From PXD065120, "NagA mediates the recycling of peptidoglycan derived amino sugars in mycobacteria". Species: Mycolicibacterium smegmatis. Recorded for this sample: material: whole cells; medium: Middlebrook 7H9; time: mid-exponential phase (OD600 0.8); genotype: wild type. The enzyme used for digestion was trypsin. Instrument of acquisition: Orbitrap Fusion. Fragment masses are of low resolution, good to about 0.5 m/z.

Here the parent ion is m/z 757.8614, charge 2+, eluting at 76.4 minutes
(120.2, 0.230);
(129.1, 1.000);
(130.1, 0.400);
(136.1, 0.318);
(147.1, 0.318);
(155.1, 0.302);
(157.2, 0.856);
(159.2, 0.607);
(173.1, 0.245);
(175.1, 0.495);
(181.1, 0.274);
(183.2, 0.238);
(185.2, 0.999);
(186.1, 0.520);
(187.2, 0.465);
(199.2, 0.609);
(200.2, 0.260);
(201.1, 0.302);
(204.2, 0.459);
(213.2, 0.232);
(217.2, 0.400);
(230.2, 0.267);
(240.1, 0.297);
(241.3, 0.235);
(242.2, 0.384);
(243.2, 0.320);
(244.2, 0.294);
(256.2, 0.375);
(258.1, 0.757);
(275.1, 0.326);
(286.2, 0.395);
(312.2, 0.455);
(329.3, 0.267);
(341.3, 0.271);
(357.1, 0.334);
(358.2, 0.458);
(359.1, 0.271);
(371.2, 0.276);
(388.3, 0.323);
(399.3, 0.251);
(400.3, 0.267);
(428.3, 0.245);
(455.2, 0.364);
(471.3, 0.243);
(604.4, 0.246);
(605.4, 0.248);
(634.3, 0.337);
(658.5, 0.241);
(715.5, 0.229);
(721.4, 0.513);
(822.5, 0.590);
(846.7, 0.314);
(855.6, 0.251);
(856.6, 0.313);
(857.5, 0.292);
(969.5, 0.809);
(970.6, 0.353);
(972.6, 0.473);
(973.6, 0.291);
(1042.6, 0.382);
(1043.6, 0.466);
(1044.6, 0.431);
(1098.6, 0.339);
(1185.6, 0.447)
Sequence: ESLSEFTSAVAMSR
Reliability: 99%
Modified residues: none
Formula: C63H103N17O24S
Calculated monoisotopic mass: 1513.7083 Da
Precursor mass error: -0.0 ppm
Explained intensity: 28%
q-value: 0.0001
Precursor neutral mass: 1513.708 Da
Identified fragments:
120.2	imm(F)
157.2	y1-H2O
175.1	y1
199.2	b2-H2O
217.2	b2
312.2	b3-H2O
399.3	b4-H2O
400.3	b4-NH3
634.3	y6
721.4	y7
822.5	y8
969.5	y9
970.6	y9 isotope
1098.6	y10
1185.6	y11